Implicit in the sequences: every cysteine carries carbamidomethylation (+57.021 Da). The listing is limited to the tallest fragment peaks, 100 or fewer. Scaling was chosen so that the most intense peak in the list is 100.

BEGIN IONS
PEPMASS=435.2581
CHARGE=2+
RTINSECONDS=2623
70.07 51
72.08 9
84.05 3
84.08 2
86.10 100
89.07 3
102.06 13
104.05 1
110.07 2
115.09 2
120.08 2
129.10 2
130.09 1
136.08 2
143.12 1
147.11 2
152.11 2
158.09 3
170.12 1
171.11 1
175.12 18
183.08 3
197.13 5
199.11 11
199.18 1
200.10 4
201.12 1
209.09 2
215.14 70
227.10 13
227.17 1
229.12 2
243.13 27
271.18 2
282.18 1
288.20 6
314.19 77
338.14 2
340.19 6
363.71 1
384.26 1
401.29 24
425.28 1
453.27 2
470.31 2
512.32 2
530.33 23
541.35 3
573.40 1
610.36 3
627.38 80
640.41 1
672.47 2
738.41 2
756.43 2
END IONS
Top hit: LEPELLR, secure
Modified residues: none
Monoisotopic mass: 868.5018 Da
Matched intensity: 89%
Bonds covered: 6 of 6
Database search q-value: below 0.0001
Protein: Oxidoreductase, aldo/keto reductase family (MXAN_6482, Q1CYB9)
Location: 302-308
Peak annotations: 70.07 imm(P) | 84.05 imm(E-H2O) | 86.10 imm(L/I) | 102.06 imm(E) | 158.09 y1-NH3 | 175.12 y1 | 199.11 internal-EP-CO | 199.18 internal-LL-CO | 209.09 internal-EP-H2O | 215.14 a2 | 227.10 internal-EP | 227.17 internal-LL | 243.13 b2 | 271.18 y2-NH3 | 288.20 y2 | 314.19 y5²⁺ | 340.19 b3 | 384.26 y3-NH3 | 401.29 y3 | 453.27 internal-PELL | 512.32 y4-H2O | 530.33 y4 | 610.36 y5-NH3 | 627.38 y5 | 738.41 y6-H2O | 756.43 y6

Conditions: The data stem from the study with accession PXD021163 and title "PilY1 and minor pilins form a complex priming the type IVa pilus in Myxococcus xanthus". Species: Myxococcus xanthus DK 1622. Sample details: strain: DK1622 derivative. Digestion was done with trypsin. Data were collected on Q Exactive.